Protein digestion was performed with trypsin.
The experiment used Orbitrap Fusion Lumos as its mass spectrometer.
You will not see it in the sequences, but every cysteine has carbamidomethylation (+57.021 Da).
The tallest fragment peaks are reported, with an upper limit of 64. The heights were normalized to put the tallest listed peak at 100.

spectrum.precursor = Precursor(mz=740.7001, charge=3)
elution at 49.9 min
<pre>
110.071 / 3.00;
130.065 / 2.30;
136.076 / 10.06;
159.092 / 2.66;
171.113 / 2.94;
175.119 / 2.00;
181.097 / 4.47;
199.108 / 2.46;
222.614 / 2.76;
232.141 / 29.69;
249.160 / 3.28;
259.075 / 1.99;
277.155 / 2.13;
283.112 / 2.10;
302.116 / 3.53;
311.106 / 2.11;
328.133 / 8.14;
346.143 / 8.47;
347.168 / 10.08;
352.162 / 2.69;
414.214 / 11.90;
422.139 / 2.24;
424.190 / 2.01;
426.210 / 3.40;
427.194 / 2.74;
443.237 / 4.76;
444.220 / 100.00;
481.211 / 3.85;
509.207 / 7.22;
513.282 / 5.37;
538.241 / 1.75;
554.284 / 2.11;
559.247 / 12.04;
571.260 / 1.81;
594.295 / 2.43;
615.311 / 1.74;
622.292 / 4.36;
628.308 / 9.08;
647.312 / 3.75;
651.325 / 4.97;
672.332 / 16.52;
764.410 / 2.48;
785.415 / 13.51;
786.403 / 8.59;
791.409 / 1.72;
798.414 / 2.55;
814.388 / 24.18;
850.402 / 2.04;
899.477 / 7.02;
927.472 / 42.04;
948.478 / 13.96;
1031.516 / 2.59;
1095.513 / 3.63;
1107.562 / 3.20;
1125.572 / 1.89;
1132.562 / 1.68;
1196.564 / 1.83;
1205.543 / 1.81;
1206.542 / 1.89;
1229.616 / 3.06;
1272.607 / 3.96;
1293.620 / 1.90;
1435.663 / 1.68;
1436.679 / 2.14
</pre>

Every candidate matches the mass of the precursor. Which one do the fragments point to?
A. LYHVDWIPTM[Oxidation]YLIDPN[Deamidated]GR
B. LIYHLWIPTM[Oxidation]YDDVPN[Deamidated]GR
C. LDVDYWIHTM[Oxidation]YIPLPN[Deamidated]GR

Candidate A. Matched fragment ions of the b and y series: 22 for A, 5 for B and 5 for C.

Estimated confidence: near certain, 99%
Fragment matches:
* 110.071 = imm H
* 136.076 = imm Y
* 159.092 = imm W
* 171.113 = internal PT-CO
* 175.119 = y(1)
* 181.097 = internal PT-H2O
* 199.108 = internal PT
* 222.614 = y(4) 2+
* 232.141 = y(2)
* 249.160 = a(2)
* 277.155 = b(2)
* 283.112 = internal M[Oxidation]Y-CO
* 302.116 = internal DW
* 311.106 = internal M[Oxidation]Y
* 328.133 = internal PTM[Oxidation]-H2O
* 346.143 = internal PTM[Oxidation]
* 347.168 = y(3)
* 352.162 = internal HVD
* 414.214 = b(3)
* 424.190 = internal M[Oxidation]YL
* 426.210 = y(4)-H2O
* 427.194 = y(4)-NH3
* 444.220 = y(4)
* 509.207 = internal PTM[Oxidation]Y
* 513.282 = b(4)
* 538.241 = internal HVDW
* 554.284 = b(9)-H2O 2+
* 559.247 = y(5)
* 615.311 = y(11)-CH4SO 2+
* 622.292 = internal PTM[Oxidation]YL
* 628.308 = b(5)
* 647.312 = y(11) 2+
* 672.332 = y(6)
* 785.415 = y(7)
* 814.388 = b(6)
* 899.477 = a(7)
* 927.472 = b(7)
* 948.478 = y(8)
* 1031.516 = y(9)-CH4SO
* 1095.513 = y(9)
* 1107.562 = b(9)-H2O
* 1125.572 = b(9)
* 1132.562 = y(10)-CH4SO
* 1196.564 = y(10)
* 1229.616 = y(11)-CH4SO
* 1272.607 = b(10)
* 1293.620 = y(11)
* 1435.663 = b(11)